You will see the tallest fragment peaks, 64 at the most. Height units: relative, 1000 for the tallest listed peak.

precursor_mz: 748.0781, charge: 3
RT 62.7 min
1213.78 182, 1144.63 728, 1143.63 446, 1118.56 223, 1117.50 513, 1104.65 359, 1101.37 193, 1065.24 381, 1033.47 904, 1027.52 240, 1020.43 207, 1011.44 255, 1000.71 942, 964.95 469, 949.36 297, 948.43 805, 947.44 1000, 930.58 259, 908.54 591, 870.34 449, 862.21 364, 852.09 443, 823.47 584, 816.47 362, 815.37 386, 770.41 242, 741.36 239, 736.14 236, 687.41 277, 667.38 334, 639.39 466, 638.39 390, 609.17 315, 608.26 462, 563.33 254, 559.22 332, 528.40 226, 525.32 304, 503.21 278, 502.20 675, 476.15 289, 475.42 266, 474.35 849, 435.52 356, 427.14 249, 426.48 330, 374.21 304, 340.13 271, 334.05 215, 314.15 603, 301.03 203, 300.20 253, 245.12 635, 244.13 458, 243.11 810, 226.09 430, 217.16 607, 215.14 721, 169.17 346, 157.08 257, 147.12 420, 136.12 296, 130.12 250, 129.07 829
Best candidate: LEAIDVDKLKPEELTSNLSK
How sure: 90%
Modified residues: none; Elemental formula: C98H168N24O35; Matched intensity: 30%; Bonds covered: 8 of 19; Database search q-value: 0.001; From protein: Midasin (XELAEV_18027277mg, A0A974HJW6); Protein's organism: Xenopus laevis; Neutral mass: 2241.212 Da
Annotated peaks: y1 = 147.12, y9 = 1020.43, y10 = 1117.50, y10²⁺ = 559.22, y16²⁺ = 908.54, y17²⁺ = 964.95, y18²⁺ = 1000.71, y19²⁺ = 1065.24, b2 = 243.11, b3 = 314.15, b4 = 427.14, b10²⁺ = 563.33, b13²⁺ = 741.36, y1-H2O = 129.07, a2 = 215.14, y18³⁺ or b12-H2O²⁺ = 667.38, y10 M+1 = 1118.56

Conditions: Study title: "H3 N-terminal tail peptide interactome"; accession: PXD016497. The sample was taken from Xenopus laevis. Sample details: material: egg extract; extract: biotinylated H3.3 N-terminal tail peptide pull-down, streptavidin beads. The proteins underwent trypsin digestion. Instrument: Orbitrap Fusion, HCD. MS2 resolution: low (0.5 m/z tolerance).